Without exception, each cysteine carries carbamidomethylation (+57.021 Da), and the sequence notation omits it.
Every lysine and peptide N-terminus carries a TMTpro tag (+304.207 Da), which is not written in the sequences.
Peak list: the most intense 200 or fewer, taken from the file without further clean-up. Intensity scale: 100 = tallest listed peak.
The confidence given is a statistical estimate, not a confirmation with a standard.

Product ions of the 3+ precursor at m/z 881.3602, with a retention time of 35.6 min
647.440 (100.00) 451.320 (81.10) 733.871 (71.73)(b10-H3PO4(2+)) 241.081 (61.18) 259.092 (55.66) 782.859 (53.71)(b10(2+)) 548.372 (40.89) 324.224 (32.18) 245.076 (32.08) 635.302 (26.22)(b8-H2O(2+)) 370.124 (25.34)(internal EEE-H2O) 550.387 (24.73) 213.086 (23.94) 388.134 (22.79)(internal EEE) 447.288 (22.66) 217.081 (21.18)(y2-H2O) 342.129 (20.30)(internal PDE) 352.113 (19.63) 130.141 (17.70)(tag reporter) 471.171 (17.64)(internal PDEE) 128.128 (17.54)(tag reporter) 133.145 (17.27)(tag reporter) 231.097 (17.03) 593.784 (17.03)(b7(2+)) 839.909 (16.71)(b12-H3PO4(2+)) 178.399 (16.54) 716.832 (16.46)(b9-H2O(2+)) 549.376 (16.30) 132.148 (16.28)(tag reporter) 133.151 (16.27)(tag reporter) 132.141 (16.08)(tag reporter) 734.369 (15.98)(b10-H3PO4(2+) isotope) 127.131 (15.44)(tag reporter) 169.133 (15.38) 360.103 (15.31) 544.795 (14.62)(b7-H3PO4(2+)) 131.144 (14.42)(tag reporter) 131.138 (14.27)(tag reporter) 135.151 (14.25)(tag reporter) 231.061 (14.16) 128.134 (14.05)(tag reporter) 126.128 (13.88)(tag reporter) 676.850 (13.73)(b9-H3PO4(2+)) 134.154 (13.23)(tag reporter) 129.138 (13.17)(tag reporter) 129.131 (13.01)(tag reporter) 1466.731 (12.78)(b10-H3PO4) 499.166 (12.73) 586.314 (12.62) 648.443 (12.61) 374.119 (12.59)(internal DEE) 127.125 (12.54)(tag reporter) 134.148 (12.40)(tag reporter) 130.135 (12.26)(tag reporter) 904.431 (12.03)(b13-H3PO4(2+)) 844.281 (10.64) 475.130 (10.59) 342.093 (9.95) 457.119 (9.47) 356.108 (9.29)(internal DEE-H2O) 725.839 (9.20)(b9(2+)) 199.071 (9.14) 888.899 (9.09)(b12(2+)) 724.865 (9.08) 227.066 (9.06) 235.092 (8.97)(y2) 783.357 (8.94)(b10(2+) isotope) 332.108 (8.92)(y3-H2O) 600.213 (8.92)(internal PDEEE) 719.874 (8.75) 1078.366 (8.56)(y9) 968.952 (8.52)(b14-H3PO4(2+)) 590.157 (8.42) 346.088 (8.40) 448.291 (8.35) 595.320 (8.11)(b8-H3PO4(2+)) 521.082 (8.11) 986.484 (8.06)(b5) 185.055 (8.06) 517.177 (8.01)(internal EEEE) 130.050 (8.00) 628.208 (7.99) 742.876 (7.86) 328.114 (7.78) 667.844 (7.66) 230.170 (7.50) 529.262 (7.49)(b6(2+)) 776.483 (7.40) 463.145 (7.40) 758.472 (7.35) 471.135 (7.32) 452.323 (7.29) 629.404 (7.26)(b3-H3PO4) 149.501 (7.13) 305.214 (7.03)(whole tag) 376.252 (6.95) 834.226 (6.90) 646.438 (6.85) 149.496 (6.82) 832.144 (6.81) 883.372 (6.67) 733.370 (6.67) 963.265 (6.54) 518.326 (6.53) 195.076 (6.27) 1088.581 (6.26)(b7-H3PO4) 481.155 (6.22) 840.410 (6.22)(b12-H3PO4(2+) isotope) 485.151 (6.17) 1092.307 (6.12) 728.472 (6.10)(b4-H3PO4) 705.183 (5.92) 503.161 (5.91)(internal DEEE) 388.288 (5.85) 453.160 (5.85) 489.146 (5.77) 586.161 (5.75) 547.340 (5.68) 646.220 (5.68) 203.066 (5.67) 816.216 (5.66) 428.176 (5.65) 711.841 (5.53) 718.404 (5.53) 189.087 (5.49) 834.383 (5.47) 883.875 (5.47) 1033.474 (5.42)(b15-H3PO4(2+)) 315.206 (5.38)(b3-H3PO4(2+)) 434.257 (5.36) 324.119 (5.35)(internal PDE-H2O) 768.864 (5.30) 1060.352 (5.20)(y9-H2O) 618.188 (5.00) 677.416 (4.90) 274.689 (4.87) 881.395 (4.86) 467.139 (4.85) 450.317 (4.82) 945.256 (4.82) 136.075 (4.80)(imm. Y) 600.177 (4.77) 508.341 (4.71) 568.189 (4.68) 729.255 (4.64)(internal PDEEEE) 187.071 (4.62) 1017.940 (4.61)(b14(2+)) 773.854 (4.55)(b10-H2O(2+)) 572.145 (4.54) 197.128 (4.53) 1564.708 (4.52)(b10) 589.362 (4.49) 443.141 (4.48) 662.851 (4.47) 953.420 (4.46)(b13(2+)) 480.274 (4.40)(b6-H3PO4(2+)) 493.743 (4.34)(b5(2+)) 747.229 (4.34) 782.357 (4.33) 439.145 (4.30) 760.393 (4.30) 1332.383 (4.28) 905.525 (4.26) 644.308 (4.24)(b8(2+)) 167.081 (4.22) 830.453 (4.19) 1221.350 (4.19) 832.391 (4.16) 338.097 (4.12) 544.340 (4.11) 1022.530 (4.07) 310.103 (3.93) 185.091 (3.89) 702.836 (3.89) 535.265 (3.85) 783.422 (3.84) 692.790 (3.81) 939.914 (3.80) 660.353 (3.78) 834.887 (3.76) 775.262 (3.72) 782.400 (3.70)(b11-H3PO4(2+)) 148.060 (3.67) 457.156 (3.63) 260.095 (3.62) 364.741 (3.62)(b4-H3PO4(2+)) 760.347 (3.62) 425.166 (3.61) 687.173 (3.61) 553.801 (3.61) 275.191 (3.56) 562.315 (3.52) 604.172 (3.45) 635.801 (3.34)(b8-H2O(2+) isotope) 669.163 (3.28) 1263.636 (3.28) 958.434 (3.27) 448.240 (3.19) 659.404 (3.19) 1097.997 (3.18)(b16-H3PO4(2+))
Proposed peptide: RVS[Phospho]VCAETYNPDEEEEDTD - confident, 99%
Modifications: phosphorylation on S3; Molecular formula: C98[13C]7H162N25[15N]2O48PS; Share of listed intensity explained: 42%; Organism: Homo sapiens; Neutral mass: 2641.059 Da; Cleavage: one end was not made by the enzyme; Residues whose order the peaks leave open: R1-C5, P11-D12, E15-D17, T18-D19

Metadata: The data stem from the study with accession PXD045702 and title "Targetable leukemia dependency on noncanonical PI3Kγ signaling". Taxon: Homo sapiens. Sample details: extract: phosphopeptide enrichment (Fe-NTA). Proteins were digested with trypsin. Tandem mass spectra were obtained on Orbitrap Fusion Lumos by means of HCD fragmentation.